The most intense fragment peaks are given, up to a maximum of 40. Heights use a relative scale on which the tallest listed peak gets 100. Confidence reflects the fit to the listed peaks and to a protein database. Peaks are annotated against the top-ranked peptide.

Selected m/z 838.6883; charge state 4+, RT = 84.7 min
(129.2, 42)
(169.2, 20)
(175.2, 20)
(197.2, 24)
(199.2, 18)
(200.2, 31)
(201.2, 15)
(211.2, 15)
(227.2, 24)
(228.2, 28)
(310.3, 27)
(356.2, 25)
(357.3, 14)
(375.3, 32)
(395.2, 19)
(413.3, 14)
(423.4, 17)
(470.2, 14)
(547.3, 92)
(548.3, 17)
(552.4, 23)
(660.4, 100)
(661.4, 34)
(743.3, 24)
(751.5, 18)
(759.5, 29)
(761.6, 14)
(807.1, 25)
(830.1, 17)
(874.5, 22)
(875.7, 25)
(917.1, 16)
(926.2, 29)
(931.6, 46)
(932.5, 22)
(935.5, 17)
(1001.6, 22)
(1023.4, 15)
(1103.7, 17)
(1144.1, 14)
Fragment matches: {"175.2": "y1", "200.2": "b2", "375.3": "y3", "547.3": "y5", "548.3": "y5 13C", "660.4": "y6", "661.4": "y6 13C", "751.5": "b7", "759.5": "y7", "761.6": "b13^2", "874.5": "y8", "875.7": "b15^2", "917.1": "b16-H2O^2", "926.2": "b16^2", "931.6": "y9", "932.5": "y9 13C", "1103.7": "b19^2"}
Proposed peptides: {"AKPVLLEPIM[+15.9949]K[+57.0215]VEVETPEENTGDVIGDLSR": "very weak", "AK[+57.0215]PVLLEPIM[+15.9949]KVEVETPEENTGDVIGDLSR": "very weak"}
Precursor neutral mass: 3350.724 Da

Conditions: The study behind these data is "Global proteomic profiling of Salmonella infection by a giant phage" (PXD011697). Recorded for this sample: organism: Salmonella enterica serovar Typhimurium; material: cells; medium: M9CA medium with glucose. Cleaved with trypsin. Run on Orbitrap Fusion Lumos. Low-resolution MS/MS; allow 0.5 m/z on fragment masses.